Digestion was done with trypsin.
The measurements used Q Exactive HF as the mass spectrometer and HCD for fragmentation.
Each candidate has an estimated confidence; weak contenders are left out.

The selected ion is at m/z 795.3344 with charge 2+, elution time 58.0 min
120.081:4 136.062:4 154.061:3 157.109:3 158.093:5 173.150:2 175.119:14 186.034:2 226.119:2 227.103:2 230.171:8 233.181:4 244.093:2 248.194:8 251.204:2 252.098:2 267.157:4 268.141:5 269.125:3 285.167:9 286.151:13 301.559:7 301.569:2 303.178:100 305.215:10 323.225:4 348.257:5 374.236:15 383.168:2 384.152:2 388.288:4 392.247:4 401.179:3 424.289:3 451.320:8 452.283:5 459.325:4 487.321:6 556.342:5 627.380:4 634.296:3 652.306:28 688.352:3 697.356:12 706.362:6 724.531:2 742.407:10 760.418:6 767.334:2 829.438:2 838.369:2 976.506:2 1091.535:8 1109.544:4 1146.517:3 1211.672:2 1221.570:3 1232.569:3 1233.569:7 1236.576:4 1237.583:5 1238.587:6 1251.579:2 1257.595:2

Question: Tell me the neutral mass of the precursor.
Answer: Applying (m/z − 1.00728) × 2 yields 1588.654 Da.

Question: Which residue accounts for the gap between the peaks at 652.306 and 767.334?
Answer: A difference of 115.028 is observed; it matches aspartate (D), residue mass 115.027.

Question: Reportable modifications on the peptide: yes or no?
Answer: Yep: a TMTpro tag on the N-terminus, phosphorylation on S1 and phosphorylation on S3.

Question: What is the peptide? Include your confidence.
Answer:
1) (+304.21)-S(+79.97)IS(+79.97)ADSFDQR [98%]

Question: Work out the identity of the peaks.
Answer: 120.081 -> immonium F, 157.109 -> y1-H2O, 158.093 -> y1-NH3, 175.119 -> y1, 244.093 -> int. DQ, 285.167 -> y2-H2O, 286.151 -> y2-NH3, 303.178 -> y2, 305.215 -> cleaved tag, 401.179 -> y3-NH3, 487.321 -> b2-H3PO4, 634.296 -> y5-H2O, 652.306 -> y5, 767.334 -> y6, 838.369 -> y7

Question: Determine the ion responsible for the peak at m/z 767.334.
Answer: You are looking at y6 at m/z 767.334, which corresponds to the last 6 residues (DSFDQR), charge 1+.